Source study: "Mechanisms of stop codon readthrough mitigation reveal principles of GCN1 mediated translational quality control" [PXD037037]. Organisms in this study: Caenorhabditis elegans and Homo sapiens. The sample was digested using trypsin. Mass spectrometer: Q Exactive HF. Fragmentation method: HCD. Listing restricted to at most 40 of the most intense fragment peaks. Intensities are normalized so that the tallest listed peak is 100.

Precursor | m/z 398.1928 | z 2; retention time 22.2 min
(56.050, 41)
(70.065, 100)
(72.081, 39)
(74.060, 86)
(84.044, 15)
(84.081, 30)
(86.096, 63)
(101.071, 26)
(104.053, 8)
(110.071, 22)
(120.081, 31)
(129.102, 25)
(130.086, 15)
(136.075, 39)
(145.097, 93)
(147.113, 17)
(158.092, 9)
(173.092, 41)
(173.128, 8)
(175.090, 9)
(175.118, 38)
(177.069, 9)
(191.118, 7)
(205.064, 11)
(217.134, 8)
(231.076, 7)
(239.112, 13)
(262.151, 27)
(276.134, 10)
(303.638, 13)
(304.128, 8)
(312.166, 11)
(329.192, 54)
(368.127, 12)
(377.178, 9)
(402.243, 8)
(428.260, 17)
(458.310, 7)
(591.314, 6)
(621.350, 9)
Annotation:
175.118	y1 +R
329.192	y3 +PG
428.260	y4 +V
205.064	b2 +M(ox)G
368.127	b3 +Y
158.092	y1-NH3
312.166	y3-NH3
304.128	b3-CH4SO
177.069	a2
70.065	Imm-P
72.081	Imm-V
104.053	Imm-M
136.075	Imm-Y
Best hit: M(ox)GYVPGR
Probability: 99%
Modifications: oxidation on M1
Chemical formula: C34H54N10O10S
Calculated mass: 794.3745 Da
Matched intensity: 35%
Protein match: Tuftelin-interacting protein 11 (TFIP11, Q9UBB9)
Residues: 160-166